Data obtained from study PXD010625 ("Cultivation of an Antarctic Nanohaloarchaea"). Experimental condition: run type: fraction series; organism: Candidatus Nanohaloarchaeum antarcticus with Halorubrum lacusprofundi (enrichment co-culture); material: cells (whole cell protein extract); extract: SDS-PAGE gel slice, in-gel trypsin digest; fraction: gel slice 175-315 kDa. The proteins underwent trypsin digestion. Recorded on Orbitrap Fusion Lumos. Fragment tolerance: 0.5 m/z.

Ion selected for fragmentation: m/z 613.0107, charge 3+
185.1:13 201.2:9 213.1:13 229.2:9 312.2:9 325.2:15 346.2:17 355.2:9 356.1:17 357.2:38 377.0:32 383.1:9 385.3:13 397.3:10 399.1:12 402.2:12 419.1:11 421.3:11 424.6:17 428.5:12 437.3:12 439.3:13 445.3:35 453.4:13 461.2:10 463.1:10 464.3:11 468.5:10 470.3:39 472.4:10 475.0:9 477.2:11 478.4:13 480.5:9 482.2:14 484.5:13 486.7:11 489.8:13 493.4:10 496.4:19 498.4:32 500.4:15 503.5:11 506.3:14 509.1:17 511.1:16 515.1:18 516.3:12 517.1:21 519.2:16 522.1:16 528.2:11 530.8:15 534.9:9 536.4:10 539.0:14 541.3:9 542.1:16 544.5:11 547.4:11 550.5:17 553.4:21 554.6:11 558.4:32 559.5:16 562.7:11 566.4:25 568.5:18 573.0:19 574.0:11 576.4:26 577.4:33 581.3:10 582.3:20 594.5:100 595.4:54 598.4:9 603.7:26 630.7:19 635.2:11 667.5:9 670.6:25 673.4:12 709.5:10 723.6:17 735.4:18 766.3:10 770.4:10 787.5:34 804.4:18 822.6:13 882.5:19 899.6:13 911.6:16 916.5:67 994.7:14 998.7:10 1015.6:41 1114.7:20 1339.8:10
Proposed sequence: IVIATPQVVENDLVGNR - confident
Chemical formula: C80H137N23O26 | Intensity explained: 27% | Backbone bonds with an ion: 11 of 16 | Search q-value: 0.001 | Precursor neutral mass: 1836.010 Da
Explained peaks:
* 213.1 = b2
* 346.2 = y3
* 397.3 = b4
* 445.3 = y4
* 461.2 = b9^2+
* 470.3 = a5
* 498.4 = b5
* 558.4 = y5
* 559.5 = y5 isotope
* 577.4 = b6-H2O
* 670.6 = y12^2+
* 673.4 = y6
* 770.4 = y7-NH3
* 787.5 = y7
* 822.6 = b8
* 916.5 = y8
* 1015.6 = y9
* 1114.7 = y10
* 1339.8 = y12